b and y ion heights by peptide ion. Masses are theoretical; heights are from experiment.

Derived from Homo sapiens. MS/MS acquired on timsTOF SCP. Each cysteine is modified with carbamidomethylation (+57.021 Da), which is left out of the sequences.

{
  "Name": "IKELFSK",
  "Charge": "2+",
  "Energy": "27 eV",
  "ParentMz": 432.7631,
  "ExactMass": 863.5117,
  "peak_list": [[234.145, 86.6, "y2"], [242.186, 44.1, "b2"], [371.229, 26.8, "b3"], [381.213, 36.3, "y3"], [484.313, 11.7, "b4"], [494.297, 50.8, "y4"], [623.340, 81.5, "y5"], [718.413, 22.9, "b6"], [751.435, 100.0, "y6"]]
}

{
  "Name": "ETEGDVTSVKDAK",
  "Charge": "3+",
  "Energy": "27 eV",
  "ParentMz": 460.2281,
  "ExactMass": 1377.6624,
  "peak_list": [[333.177, 49.0, "y3"], [374.714, 51.7, "y7++"], [424.248, 46.4, "y8++"], [461.272, 100.0, "y4"], [560.340, 43.0, "y5"], [574.793, 51.7, "y11++"], [647.372, 92.7, "y6"], [748.420, 44.4, "y7"], [1019.537, 35.8, "y10"]]
}

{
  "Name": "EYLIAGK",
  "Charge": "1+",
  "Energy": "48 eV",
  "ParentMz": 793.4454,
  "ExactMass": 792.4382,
  "peak_list": [[204.134, 53.9, "y2"], [275.171, 100.0, "y3"], [293.113, 50.3, "b2"], [388.255, 66.3, "y4"], [406.197, 65.7, "b3"], [501.340, 63.3, "y5"], [519.281, 42.0, "b4"], [590.318, 65.7, "b5"], [664.403, 58.6, "y6"]]
}

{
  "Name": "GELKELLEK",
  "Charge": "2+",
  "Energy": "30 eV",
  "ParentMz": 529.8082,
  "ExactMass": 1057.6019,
  "peak_list": [[276.155, 71.4, "y2"], [300.155, 53.9, "b3"], [389.239, 65.6, "y3"], [428.250, 39.6, "b4"], [502.324, 49.3, "y4"], [557.293, 50.6, "b5"], [631.366, 100.0, "y5"], [670.377, 66.9, "b6"], [759.461, 49.3, "y6"], [783.461, 54.5, "b7"], [872.545, 32.5, "y7"], [912.504, 29.2, "b8"]]
}

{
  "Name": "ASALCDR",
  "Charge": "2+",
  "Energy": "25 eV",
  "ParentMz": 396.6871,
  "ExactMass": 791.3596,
  "peak_list": [[290.146, 4.9, "y2"], [450.177, 57.5, "y3"], [563.261, 59.2, "y4"], [618.255, 29.6, "b6"], [634.298, 100.0, "y5"], [721.330, 28.9, "y6"]]
}

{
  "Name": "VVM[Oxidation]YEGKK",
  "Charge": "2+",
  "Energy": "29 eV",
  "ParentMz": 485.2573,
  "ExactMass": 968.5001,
  "peak_list": [[332.229, 69.2, "y3"], [346.180, 62.5, "b3"], [461.272, 82.5, "y4"], [509.243, 60.8, "b4"], [624.335, 45.8, "y5"], [771.371, 35.8, "y6"], [870.439, 100.0, "y7"]]
}